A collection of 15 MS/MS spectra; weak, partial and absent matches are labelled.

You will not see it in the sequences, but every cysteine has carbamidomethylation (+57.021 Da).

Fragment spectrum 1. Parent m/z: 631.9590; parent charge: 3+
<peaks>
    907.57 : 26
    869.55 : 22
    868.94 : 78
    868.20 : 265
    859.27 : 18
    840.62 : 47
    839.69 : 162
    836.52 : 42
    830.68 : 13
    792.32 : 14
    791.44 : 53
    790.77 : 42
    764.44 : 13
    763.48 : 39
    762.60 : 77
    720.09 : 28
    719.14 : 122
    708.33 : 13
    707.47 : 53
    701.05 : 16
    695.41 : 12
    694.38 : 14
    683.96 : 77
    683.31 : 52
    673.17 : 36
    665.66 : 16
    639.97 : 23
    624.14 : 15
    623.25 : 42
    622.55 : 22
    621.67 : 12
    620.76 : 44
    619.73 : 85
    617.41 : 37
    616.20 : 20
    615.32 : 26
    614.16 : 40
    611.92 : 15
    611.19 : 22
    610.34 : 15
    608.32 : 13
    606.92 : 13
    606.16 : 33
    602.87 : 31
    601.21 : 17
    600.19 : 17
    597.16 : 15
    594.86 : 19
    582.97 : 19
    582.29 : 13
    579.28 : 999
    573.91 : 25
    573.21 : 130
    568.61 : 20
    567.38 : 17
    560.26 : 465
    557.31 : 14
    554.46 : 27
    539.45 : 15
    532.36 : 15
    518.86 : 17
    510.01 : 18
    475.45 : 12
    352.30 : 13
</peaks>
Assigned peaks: 639.97 [y13^2]; 683.31 [y14^2]; 719.14 [y15^2]; 762.60 [y16^2]; 839.69 [y18^2]; 560.26 [y18^3]; 868.20 [y19^2]; 579.28 [y19^3]; 573.21 [y19-18^3]
Assignment: SAGPGSASGGSQWGSATDGKK as its M+1 isotope [99%]
Chemical formula: C77H121N25O31 | Bond coverage: 6 of 20

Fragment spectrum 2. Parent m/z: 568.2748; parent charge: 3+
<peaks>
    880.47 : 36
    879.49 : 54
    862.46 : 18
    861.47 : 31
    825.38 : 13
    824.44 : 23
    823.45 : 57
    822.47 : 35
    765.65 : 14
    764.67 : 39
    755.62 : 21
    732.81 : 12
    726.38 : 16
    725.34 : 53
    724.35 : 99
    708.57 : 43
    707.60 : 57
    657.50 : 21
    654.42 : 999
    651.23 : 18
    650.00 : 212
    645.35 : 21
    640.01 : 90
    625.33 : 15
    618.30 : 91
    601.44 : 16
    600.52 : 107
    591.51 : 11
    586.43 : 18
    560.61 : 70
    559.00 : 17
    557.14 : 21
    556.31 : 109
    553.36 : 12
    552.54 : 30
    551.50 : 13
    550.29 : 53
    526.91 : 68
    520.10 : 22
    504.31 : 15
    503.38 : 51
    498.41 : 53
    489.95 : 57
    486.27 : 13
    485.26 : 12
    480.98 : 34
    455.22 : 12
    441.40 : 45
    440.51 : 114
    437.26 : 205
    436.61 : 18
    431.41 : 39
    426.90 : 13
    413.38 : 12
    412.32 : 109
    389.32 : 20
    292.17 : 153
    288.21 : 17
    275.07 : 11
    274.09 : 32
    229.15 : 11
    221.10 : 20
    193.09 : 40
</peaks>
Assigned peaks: 879.49 [y8]; 440.51 [y8^2]; 489.95 [y9^2]; 556.31 [b6]; 724.35 [b8]; 823.45 [b9]; 412.32 [b9^2]; 526.91 [b12^2]; 557.14 [b6+i]; 725.34 [b8+i]; 824.44 [b9+i]; 880.47 [y8+i]
Assignment: GMPRGGAPVTGADGRM[+15.9949]R as its M+1 isotope [50%]

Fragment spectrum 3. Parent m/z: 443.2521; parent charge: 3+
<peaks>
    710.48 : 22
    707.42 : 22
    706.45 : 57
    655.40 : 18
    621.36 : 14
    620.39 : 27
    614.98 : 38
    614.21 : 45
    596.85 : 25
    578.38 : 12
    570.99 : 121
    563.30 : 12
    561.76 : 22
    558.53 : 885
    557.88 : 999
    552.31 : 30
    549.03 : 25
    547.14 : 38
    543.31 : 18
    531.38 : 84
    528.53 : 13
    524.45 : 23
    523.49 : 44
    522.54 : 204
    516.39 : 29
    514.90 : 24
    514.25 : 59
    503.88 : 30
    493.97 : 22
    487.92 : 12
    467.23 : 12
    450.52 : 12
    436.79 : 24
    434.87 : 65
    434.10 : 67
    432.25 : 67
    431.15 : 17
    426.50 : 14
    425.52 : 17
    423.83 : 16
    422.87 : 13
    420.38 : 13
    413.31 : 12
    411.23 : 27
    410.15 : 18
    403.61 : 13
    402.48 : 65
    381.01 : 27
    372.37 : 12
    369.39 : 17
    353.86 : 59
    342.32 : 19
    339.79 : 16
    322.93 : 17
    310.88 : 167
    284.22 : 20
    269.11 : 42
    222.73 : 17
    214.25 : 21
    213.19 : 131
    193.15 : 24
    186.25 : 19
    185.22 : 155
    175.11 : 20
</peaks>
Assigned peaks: 175.11 [y1]; 432.25 [y4]; 547.14 [y5]; 493.97 [y9^2]; 522.54 [y10^2]; 557.88 [y11^2]; 213.19 [b2]; 284.22 [b3]; 185.22 [a2]
Assignment: VIAGSVRPDGTVR as its M+1 isotope [99%]
Chemical formula: C56H99N19O18 | Bond coverage: 6 of 12

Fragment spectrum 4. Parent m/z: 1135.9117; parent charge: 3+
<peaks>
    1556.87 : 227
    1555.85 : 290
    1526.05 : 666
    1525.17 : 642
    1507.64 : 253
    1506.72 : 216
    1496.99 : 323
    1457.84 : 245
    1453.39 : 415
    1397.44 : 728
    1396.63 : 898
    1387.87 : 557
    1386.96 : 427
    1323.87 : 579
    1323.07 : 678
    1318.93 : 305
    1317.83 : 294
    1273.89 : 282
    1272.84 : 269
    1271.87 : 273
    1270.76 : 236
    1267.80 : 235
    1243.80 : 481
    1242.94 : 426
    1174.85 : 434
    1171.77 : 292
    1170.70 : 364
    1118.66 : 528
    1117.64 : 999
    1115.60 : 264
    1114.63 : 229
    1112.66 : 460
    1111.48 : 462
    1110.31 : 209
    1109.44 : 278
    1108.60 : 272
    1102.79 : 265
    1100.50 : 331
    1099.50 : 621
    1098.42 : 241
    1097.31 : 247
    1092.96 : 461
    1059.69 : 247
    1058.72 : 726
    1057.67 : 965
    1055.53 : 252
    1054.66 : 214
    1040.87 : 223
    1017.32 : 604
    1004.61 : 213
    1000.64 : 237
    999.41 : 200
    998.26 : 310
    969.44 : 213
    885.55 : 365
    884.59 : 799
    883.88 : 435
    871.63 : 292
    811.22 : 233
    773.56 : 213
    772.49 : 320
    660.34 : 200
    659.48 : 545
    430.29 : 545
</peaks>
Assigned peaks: 430.29 [y4]; 659.48 [y6]; 772.49 [y7]; 871.63 [y8]; 1000.64 [y9]; 1057.67 [y10]; 1170.70 [y11]; 1317.83 [y12]; 811.22 [y15^2]; 1323.07 [y24^2]; 1396.63 [y25^2]; 1453.39 [y26^2]; 969.44 [y26^3]; 1496.99 [y27^2]; 998.26 [y27^3]; 1525.17 [y28^2]; 1017.32 [y28^3]; 1457.84 [b14]; 1267.80 [b24^2]; 1174.85 [y22^2 or b22^2]; 660.34 [y6+i]; 1058.72 [y10+i]; 1171.77 [y11+i]; 1318.93 [y12+i]
Assignment: GANIGSLFCHATN[+0.9840]LVLDSTDFLGEVITKPGTR as its M+1 isotope [80%]; GANIGSLFCHATNLVLDSTDFLGEVITKPGTR as its M+2 isotope [10%]
A deamidated peptide is hard to tell from a heavier isotope of the unmodified one.

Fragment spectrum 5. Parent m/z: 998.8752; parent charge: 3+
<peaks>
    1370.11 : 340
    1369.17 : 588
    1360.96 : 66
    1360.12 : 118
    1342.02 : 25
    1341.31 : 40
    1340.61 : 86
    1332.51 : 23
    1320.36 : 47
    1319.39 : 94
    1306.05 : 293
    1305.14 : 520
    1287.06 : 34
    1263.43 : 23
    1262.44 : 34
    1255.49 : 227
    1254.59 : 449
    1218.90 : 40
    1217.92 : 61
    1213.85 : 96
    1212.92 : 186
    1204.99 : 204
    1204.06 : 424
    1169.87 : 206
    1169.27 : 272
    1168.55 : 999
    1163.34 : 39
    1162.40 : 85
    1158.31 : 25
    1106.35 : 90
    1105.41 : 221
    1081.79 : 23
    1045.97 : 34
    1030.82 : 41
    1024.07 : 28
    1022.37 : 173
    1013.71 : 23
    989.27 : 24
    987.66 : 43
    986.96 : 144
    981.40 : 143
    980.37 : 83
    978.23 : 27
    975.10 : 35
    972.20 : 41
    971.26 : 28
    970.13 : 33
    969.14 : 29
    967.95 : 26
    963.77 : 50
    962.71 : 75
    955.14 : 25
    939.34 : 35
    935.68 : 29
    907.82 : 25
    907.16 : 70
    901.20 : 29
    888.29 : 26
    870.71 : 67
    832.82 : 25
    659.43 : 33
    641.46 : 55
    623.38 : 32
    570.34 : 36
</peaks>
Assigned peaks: 1081.79 [y10]; 1168.55 [y20^2]; 1204.06 [y21^2]; 1254.59 [y22^2]; 1305.14 [y23^2]; 1340.61 [y24^2]; 1369.17 [y25^2]; 570.34 [b6-18]
Assignment: AWGATTAPYVVTLYFRDPVQLATIAIR as its M+1 isotope [40%]; AWGATTAPYVVTLYFRDPVQ[+0.9840]LATIAIR [25%]
A deamidated peptide is hard to tell from a heavier isotope of the unmodified one.

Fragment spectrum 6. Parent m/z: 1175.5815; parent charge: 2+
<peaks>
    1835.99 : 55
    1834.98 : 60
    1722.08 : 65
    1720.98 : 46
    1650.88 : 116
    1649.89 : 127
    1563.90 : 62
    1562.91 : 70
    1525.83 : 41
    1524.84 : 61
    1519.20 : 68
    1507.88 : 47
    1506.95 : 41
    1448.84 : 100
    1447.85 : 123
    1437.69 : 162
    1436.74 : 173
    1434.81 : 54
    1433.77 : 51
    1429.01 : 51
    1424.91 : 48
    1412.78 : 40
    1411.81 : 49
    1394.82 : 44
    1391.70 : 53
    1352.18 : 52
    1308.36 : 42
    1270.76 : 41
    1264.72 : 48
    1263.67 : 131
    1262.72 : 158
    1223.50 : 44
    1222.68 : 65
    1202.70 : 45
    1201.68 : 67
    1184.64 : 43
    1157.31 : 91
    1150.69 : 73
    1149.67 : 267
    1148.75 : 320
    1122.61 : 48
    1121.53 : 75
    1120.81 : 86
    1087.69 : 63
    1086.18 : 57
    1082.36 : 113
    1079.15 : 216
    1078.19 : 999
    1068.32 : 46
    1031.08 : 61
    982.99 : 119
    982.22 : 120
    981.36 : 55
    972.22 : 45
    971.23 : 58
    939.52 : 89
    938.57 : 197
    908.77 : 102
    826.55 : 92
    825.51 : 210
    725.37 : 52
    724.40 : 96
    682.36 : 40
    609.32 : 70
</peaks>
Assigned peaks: 609.32 [y5]; 724.40 [y6]; 825.51 [y7]; 938.57 [y8]; 1148.75 [y10]; 1262.72 [y11]; 1447.85 [y13]; 1562.91 [y14]; 1649.89 [y15]; 1720.98 [y16]; 1834.98 [y17]; 1082.36 [y20^2]; 1087.69 [b11]; 1201.68 [b12]; 1411.81 [b14]; 1524.84 [b15]; 682.36 [b7-18]; 1184.64 [b12-17]; 1394.82 [b14-17]; 1506.95 [b15-18]; 1507.88 [b15-17]; 1270.76 [a13]; 725.37 [y6+i]; 826.55 [y7+i]; 939.52 [y8+i]; 1149.67 [y10+i]; 1202.70 [b12+i]; 1263.67 [y11+i]; 1412.78 [b14+i]; 1448.84 [y13+i]; 1525.83 [b15+i]; 1563.90 [y14+i]; 1650.88 [y15+i]; 1835.99 [y17+i]
Assignment: SVSQLNASDGQNPILTDYVATR as its M+1 isotope [99%]
Chemical formula: C99H161N29O37 | Bond coverage: 12 of 21

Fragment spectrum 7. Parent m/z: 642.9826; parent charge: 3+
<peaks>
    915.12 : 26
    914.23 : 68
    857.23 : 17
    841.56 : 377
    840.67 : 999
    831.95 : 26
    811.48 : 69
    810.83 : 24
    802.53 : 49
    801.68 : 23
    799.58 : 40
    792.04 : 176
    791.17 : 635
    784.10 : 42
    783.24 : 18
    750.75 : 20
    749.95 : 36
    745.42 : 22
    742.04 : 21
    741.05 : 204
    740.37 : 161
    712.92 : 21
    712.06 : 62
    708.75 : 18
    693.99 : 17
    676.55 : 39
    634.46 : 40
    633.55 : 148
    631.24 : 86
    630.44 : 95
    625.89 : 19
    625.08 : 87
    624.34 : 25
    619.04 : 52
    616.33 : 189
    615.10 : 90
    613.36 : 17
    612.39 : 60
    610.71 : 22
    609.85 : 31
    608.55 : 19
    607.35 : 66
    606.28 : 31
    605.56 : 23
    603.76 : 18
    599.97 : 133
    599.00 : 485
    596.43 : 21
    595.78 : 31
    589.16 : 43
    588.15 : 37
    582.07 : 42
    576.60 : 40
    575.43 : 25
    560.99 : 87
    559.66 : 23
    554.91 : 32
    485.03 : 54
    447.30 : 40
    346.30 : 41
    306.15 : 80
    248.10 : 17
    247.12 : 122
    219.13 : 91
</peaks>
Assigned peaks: 306.15 [y2]; 607.35 [y4]; 619.04 [y10^2]; 676.55 [y11^2]; 712.06 [y12^2]; 740.37 [y13^2]; 791.17 [y14^2]; 840.67 [y15^2]; 247.12 [b2]; 346.30 [b3]; 447.30 [b4]; 575.43 [b6]; 219.13 [a2]; 560.99 [y15^3 or y9^2]; 608.55 [y4+i]
Assignment: VFVTGADDSTVKVWDMR as its M+1 isotope [99%]
Chemical formula: C85H132N22O27S | Bond coverage: 8 of 16

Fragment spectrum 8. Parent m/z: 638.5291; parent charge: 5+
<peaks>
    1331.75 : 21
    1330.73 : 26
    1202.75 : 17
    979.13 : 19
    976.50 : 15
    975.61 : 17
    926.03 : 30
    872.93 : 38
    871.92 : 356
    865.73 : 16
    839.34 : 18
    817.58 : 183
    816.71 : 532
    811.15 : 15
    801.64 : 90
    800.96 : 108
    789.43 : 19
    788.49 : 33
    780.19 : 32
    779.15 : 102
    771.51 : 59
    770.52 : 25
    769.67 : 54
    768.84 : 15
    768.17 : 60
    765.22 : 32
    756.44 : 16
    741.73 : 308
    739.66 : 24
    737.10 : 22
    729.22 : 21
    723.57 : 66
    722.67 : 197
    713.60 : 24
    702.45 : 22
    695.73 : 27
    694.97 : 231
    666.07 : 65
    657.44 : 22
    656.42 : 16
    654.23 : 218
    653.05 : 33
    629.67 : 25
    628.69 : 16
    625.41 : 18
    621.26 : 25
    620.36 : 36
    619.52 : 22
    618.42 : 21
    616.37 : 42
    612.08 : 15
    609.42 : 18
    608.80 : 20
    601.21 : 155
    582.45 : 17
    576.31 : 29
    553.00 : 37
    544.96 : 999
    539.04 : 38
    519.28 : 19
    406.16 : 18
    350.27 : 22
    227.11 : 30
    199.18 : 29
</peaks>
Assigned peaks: 1330.73 [y12]; 666.07 [y12^2]; 768.17 [y14^2]; 816.71 [y15^2]; 544.96 [y15^3]; 800.96 [y22^3]; 871.92 [y24^3]; 926.03 [y25^3]; 227.11 [b2]; 576.31 [b5]; 788.49 [b7]; 616.37 [b11^2]; 722.67 [b13^2]; 779.15 [b14^2]; 199.18 [a2]; 789.43 [b7+i]; 1331.75 [y12+i]
Assignment: LIGEYPDPAKFPDIPGFNPHGLGVSWVHK as its M+1 isotope [99%]
Chemical formula: C152H219N37O39 | Bond coverage: 9 of 28

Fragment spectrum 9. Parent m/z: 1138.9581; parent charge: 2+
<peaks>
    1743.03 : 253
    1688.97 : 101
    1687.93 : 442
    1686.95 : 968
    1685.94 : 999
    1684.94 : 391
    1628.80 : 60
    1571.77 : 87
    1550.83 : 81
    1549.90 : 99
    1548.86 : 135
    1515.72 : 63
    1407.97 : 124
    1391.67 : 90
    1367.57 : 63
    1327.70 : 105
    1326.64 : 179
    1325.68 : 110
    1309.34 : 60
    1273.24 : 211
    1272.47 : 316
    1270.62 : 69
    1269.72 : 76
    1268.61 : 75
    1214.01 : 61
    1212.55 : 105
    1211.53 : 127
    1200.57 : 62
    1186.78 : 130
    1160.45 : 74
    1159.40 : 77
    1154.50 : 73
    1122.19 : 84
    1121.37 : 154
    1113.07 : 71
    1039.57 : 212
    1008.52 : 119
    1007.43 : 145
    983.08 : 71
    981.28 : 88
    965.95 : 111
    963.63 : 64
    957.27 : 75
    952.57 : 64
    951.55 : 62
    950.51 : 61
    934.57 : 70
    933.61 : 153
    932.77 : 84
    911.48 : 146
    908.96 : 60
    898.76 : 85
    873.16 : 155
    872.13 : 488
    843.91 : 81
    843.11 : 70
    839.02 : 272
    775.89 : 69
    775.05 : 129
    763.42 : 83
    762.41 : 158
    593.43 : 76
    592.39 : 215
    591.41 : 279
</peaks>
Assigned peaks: 591.41 [y7]; 762.41 [y10]; 950.51 [y12]; 1007.43 [y13]; 1154.50 [y14]; 1211.53 [y15]; 1268.61 [y16]; 1325.68 [y17]; 1684.94 [y22]; 843.11 [y22^2]; 951.55 [b10]; 1269.72 [b14]; 1326.64 [b15]; 1571.77 [b18]; 1628.80 [b19]; 1685.94 [b20]; 1743.03 [b21]; 933.61 [b10-18 or y12-17]; 1212.55 [y15+i]; 1270.62 [b14+i]; 1327.70 [b15+i]; 1686.95 [b20+i]
Assignment: AQFNMGGGGMGGGFGGMGGGGMGGGGR as its M+1 isotope [99%]
Chemical formula: C90H138N32O30S4 | Bond coverage: 12 of 26

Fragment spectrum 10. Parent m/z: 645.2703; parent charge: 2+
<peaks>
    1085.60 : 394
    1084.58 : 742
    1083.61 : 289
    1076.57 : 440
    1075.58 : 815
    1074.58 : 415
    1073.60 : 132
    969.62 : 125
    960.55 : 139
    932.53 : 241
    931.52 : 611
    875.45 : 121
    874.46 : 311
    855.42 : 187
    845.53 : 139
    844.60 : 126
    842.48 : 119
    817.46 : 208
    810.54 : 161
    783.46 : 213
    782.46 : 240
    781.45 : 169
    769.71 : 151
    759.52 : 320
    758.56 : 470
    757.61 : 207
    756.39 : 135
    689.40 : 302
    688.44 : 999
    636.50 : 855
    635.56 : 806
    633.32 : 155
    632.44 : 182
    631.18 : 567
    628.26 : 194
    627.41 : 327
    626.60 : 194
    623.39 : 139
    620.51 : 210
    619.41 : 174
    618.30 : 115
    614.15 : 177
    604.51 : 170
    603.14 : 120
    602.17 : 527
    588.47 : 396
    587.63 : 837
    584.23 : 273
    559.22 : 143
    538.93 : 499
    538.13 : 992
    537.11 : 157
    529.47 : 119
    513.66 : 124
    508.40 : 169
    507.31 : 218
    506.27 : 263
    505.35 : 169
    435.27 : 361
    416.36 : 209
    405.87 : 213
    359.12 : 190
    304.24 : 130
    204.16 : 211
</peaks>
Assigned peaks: 304.24 [y2]; 435.27 [y3]; 688.44 [y6]; 817.46 [y7]; 874.46 [y8]; 931.52 [y9]; 359.12 [b4]; 602.17 [b7]; 756.39 [b9]; 855.42 [b10]; 584.23 [b7-18]; 636.50 [prec-18^2]; 603.14 [b7+i]; 689.40 [y6+i]; 875.45 [y8+i]; 932.53 [y9+i]
Assignment: N[+0.9840]GGEGGEGPVMER [98%]
Chemical formula: C50H80N16O22S | Bond coverage: 7 of 12

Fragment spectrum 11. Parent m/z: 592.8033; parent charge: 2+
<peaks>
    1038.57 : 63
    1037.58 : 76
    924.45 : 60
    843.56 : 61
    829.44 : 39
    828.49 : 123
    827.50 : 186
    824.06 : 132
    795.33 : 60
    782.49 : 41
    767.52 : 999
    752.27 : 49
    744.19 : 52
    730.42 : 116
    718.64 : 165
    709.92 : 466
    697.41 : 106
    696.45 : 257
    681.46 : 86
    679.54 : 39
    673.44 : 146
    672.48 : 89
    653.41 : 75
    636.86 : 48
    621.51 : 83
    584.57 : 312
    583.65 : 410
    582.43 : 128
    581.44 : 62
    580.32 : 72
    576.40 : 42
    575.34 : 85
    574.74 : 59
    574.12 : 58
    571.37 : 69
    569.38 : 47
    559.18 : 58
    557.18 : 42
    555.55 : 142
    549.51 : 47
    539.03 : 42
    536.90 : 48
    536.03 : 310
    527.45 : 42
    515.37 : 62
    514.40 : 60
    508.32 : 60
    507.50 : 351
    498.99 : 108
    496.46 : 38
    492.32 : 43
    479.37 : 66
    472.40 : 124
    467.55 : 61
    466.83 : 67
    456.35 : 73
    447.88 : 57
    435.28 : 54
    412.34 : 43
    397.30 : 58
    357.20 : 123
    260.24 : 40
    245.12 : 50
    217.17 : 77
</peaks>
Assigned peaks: 260.24 [y2]; 397.30 [y3]; 582.43 [y5]; 696.45 [y6]; 827.50 [y7]; 507.50 [y8^2]; 536.03 [y9^2]; 357.20 [b3]; 924.45 [b8]; 1037.58 [b9]; 583.65 [prec-18^2]; 697.41 [y6+i]; 828.49 [y7+i]; 1038.57 [b9+i]
Assignment: LGWMNGQHLK as its M+1 isotope [99%]
Chemical formula: C53H82N16O13S | Bond coverage: 8 of 9

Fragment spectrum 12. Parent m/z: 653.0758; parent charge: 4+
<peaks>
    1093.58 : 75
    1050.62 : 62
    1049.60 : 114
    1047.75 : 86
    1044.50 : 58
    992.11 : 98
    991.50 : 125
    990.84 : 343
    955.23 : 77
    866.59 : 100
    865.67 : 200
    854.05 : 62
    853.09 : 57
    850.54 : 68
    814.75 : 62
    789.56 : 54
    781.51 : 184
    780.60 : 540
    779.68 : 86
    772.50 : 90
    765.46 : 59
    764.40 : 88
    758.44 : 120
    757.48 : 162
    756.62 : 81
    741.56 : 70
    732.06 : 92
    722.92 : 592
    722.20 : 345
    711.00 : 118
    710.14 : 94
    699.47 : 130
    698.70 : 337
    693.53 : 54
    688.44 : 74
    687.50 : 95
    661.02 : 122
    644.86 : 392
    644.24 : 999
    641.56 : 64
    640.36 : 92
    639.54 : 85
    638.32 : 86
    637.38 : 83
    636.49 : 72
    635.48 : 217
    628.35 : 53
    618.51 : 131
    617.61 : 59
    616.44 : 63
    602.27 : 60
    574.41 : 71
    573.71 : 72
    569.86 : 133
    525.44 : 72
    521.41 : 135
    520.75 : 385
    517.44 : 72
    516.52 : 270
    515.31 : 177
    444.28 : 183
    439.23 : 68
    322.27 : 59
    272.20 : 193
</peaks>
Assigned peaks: 272.20 [y2]; 444.28 [y4]; 515.31 [y5]; 628.35 [y6]; 756.62 [y8]; 516.52 [y10^2]; 732.06 [b14^2]; 853.09 [b16^2]; 955.23 [b18^2]; 637.38 [b18^3]; 990.84 [b19^2]; 661.02 [b19^3]; 698.70 [b20^3]; 722.20 [b21^3]; 991.50 [b10-17]; 722.92 [b14-18^2]; 764.40 [a8]
Assignment: SGVAPDHQDTKNVINQFGALAGDPR as its M+2 isotope [80%]

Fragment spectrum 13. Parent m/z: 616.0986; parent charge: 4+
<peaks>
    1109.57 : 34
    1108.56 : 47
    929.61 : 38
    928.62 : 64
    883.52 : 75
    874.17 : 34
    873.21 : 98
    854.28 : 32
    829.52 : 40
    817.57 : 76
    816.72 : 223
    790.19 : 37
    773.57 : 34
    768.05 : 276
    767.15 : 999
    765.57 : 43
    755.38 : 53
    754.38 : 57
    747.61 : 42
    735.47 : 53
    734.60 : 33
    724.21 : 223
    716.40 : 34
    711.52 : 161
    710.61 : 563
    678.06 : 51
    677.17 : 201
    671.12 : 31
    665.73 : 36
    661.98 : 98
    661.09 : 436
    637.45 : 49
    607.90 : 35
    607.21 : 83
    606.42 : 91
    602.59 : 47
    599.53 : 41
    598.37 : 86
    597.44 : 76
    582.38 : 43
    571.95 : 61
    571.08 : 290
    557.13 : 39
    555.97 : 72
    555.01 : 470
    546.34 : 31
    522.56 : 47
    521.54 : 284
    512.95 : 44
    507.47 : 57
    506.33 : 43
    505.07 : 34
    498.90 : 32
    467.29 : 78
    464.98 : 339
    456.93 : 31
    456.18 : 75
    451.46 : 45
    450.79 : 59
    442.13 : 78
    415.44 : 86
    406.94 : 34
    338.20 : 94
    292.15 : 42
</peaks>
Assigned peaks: 338.20 [y2]; 467.29 [y3]; 754.38 [y6]; 1108.56 [y9]; 555.01 [y9^2]; 661.09 [y11^2]; 710.61 [y12^2]; 767.15 [y13^2]; 816.72 [y14^2]; 873.21 [y15^2]; 292.15 [b2]; 716.40 [b6]; 829.52 [b7]; 415.44 [b7^2]; 928.62 [b8]; 464.98 [b8^2]; 521.54 [b9^2]; 571.08 [b10^2]; 677.17 [b12^2]; 790.19 [b14^2]; 854.28 [b15^2]; 929.61 [b8+i]; 1109.57 [y9+i]
Assignment: YKKPAQLVLVVLPEKTADEYR as its M+1 isotope [99%]
Chemical formula: C114H186N28O32 | Bond coverage: 11 of 20

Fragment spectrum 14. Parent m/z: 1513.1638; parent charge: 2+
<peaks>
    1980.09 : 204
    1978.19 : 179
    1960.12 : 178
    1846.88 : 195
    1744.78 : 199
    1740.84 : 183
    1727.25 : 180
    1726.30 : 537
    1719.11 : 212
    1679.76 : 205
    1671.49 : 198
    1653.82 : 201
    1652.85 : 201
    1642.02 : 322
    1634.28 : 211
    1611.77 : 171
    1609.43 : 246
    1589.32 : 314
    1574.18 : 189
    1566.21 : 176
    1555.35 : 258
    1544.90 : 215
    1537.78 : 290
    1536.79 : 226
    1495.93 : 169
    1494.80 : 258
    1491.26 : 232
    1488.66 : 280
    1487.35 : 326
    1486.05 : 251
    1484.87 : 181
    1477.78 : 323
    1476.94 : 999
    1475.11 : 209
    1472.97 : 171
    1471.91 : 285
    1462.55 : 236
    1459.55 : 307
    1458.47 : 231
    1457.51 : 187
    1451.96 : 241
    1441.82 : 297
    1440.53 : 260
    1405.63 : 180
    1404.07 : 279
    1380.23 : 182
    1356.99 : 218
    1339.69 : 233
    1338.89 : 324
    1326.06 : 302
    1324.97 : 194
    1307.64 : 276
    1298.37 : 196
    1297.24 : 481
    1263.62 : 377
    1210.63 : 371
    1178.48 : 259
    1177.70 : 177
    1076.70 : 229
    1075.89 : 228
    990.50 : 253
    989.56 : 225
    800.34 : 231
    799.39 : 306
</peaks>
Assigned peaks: 1177.70 [y10]; 1405.63 [y12]; 1536.79 [y13]; 1476.94 [y26^2]; 799.39 [b8]; 1846.88 [b17]
Assignment: AFLGTDGHPVTFEDMVEYCFAGGAFER as its M+2 isotope [50%]

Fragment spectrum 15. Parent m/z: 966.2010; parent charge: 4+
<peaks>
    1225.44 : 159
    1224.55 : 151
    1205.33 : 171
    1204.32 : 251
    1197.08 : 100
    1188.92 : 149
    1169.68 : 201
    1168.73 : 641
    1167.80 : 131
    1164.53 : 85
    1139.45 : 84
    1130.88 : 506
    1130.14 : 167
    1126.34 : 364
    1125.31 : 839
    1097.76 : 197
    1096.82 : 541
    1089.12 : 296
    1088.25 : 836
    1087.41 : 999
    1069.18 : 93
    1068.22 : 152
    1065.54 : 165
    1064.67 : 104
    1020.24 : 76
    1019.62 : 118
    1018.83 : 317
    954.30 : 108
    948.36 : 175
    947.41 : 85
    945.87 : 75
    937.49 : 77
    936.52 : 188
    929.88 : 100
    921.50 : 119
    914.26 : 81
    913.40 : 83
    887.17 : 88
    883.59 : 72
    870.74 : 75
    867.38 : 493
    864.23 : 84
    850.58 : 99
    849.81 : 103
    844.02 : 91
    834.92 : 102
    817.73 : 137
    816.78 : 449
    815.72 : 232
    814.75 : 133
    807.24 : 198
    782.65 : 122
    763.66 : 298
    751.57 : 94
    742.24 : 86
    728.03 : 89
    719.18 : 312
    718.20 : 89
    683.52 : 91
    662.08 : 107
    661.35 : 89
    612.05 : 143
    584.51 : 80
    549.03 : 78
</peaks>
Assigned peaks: 1125.31 [y20^2]; 1168.73 [y21^2]; 1204.32 [y22^2]; 883.59 [b11]; 549.03 [b14^2]; 807.24 [b20^2]; 864.23 [b22^2]; 913.40 [b23^2]; 936.52 [b12-18]; 1096.82 [b14 or y19^2]
Assignment: QAGLGGGALSAAAAAESAASGGVPAASTSYEGDRWEEFYK as its M+1 isotope [90%]
Chemical formula: C167H250N46O60 | Bond coverage: 7 of 39

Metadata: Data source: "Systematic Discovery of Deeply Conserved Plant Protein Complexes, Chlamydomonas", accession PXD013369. Sample: Chlamydomonas reinhardtii. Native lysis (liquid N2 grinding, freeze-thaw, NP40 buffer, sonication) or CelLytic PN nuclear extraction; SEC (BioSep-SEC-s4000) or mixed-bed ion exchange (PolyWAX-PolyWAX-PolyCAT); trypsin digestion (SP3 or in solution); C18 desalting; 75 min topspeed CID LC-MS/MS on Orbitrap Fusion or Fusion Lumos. Sample details: run type: fraction series; strain: UTEX 2337 (cell wall-less); material: whole cells; extract: nuclear extract (CelLytic PN kit); method: size exclusion fractionation (BioSep-SEC-s4000), Orbitrap Fusion; fraction: 34. Protease: trypsin. The fragment scans are low resolution (about ±0.5 m/z).